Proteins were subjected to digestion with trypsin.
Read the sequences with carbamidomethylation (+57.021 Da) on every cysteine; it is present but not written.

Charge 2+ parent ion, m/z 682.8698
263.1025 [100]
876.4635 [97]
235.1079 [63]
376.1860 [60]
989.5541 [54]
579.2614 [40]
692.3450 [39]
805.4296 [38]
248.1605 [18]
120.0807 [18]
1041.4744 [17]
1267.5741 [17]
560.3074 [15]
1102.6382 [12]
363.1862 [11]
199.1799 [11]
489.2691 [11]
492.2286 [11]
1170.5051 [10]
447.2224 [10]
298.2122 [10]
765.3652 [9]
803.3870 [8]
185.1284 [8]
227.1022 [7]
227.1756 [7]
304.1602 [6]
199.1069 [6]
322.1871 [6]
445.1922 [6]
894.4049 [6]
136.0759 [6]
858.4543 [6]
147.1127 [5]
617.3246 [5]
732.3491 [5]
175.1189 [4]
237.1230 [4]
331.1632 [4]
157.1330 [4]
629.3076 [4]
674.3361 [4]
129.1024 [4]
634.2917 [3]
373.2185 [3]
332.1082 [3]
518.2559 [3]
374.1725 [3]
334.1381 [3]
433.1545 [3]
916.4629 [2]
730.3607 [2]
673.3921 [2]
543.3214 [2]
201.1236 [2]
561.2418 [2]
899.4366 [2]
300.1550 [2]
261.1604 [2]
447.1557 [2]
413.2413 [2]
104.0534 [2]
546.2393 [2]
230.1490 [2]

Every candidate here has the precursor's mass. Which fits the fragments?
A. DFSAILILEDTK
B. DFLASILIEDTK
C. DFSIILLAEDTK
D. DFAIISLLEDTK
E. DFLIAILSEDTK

Answer: E
Series b and y, matched ions: 6 for A, 9 for B, 6 for C, 10 for D and 15 for E.

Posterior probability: 99%
Labelled peaks: y1 (147.1127); y2 (248.1605); y3 (363.1862); y4 (492.2286); y5 (579.2614); y6 (692.3450); y7 (805.4296); y8 (876.4635); y9 (989.5541); y10 (1102.6382); b2 (263.1025); b3 (376.1860); b4 (489.2691); b5 (560.3074); b6 (673.3921); y1-H2O (129.1024); y2-H2O (230.1490); y6-H2O (674.3361); y8-H2O (858.4543); a2 (235.1079); int(IA-CO) (157.1330); int(IA) (185.1284); int(LI-CO) (199.1799); int(LS) (201.1236); int(LI) (227.1756); int(FL) (261.1604); int(LIA) (298.2122); int(SED) (332.1082); int(SEDT) (433.1545); int(LSED) (445.1922); imm. F (120.0807)